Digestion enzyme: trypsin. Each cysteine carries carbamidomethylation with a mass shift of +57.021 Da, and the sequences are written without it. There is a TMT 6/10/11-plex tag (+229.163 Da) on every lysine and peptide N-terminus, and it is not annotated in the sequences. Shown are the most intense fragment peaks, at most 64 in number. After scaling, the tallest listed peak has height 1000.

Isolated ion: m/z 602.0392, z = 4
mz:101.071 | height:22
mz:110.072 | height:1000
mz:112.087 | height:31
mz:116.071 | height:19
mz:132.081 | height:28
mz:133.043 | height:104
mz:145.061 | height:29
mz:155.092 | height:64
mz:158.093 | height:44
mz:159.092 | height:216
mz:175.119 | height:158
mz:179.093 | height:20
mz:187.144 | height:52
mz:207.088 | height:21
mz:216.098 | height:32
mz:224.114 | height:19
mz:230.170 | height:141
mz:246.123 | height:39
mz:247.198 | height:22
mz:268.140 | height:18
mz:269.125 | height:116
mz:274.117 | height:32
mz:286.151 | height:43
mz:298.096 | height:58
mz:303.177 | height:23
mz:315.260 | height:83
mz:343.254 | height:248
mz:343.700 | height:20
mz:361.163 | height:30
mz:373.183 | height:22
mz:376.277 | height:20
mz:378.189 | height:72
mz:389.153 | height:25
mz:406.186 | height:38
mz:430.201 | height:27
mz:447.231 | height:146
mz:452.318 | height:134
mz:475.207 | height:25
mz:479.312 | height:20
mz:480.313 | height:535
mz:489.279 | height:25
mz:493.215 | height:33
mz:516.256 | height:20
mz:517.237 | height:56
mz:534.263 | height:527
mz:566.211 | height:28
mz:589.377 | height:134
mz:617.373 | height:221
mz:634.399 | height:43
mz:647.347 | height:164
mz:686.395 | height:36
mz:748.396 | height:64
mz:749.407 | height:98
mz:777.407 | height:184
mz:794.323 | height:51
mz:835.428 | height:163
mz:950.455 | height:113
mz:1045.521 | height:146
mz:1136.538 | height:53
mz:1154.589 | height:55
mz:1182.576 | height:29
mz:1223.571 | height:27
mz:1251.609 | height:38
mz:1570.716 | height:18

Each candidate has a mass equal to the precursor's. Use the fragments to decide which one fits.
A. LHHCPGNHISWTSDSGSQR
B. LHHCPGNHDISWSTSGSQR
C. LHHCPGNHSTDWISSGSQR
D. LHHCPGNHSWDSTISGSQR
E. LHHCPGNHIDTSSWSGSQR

Choice D (LHHCPGNHSWDSTISGSQR).

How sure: 99%
Matched peaks: 110.072: H immonium; 480.313: b2+; 534.263: y5+; 343.254: b1+; 617.373: b3+; 159.092: W immonium; 777.407: b4+; 647.347: y6+; 835.428: y8+; 175.119: y1+; 447.231: y4+; 1045.521: b7+; 230.170: cleaved tag; 589.377: a3+; 452.318: a2+; 269.125: PGN internal; 950.455: y9+; 133.043: C(cam) immonium; 749.407: a4+; 315.260: a1+; 748.396: y7+; 298.096: HC internal; 517.237: y5-NH3+; 1154.589: a8+; 1136.538: y10+; 158.093: y1-NH3+; 286.151: y2-NH3+; 246.123: SW-CO internal; 1251.609: b9-H2O+; 406.186: PGNH internal; 493.215: PGNHS internal; 274.117: SW internal; 216.098: SQ internal; 112.087: R-NH3 immonium; 1182.576: b8+; 145.061: SG internal; 1223.571: y11+; 430.201: y4-NH3+; 303.177: y2+; 101.071: Q immonium; 373.183: y3-NH3+; 516.256: y5-H2O+; 1570.716: b11+